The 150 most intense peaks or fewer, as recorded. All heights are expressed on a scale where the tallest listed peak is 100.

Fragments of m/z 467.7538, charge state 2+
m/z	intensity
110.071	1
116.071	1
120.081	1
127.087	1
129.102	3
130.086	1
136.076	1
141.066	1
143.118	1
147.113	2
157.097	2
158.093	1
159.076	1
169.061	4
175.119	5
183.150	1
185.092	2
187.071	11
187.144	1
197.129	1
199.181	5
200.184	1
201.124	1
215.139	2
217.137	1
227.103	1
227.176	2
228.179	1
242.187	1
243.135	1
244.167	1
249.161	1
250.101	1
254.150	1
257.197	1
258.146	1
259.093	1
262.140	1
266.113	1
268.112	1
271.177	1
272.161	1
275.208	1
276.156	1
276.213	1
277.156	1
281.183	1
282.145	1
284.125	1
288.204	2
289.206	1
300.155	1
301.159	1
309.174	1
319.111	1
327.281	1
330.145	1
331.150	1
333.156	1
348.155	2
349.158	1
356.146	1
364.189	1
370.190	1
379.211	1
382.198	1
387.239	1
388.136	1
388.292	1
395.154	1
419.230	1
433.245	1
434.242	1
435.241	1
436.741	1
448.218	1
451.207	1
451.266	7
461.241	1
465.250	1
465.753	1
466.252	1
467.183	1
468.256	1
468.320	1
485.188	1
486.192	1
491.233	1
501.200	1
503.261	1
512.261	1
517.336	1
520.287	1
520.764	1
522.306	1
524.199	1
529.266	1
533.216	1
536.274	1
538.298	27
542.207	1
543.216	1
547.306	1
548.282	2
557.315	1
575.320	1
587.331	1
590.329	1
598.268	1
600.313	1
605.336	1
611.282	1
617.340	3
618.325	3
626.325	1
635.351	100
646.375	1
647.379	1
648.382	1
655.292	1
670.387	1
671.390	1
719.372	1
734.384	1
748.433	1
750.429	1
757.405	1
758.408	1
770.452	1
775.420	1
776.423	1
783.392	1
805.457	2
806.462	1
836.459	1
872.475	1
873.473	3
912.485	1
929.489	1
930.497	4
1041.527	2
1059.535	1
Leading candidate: EGLPSYIR
Conf.: high
Formula: C42H67N11O13; Intensity explained: 74%; Bond coverage: 7 of 7; Order not shown by the fragments: none
Annotation: 136.076: immonium Y, 157.097: internal-PS-28, 158.093: y1-17, 159.076: a2, 169.061: b2-18, 175.119: y1, 185.092: internal-PS, 187.071: b2, 249.161: internal-YI-28, 271.177: y2-17, 272.161: a3, 277.156: internal-YI, 282.145: b3-18, 288.204: y2, 289.206: y2 isotope, 300.155: b3, 301.159: b3 isotope, 309.174: y5-18^2, 330.145: internal-PSY-18, 331.150: internal-PSY-18 isotope, 348.155: internal-PSY, 349.158: internal-PSY isotope, 364.189: internal-SYI, 434.242: y3-17, 435.241: y3-17 isotope, 451.266: y3, 461.241: internal-LPSY, 520.287: y4-18, 538.298: y4, 617.340: y5-18, 618.325: y5-17, 635.351: y5, 748.433: y6, 805.457: y7, 806.462: y7 isotope
Further peaks fit a co-eluting peptide: ILLEGPEEELKK [z=3] - 147.113: y1, 227.176: b2, 275.208: y2, 388.292: y3, 517.336: y4, 646.375: y5, 775.420: y6, 872.475: y7, 929.489: y8

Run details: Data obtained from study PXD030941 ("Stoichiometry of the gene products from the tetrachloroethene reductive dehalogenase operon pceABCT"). Cleaved with trypsin. The instrument in this experiment was Orbitrap Exploris 480.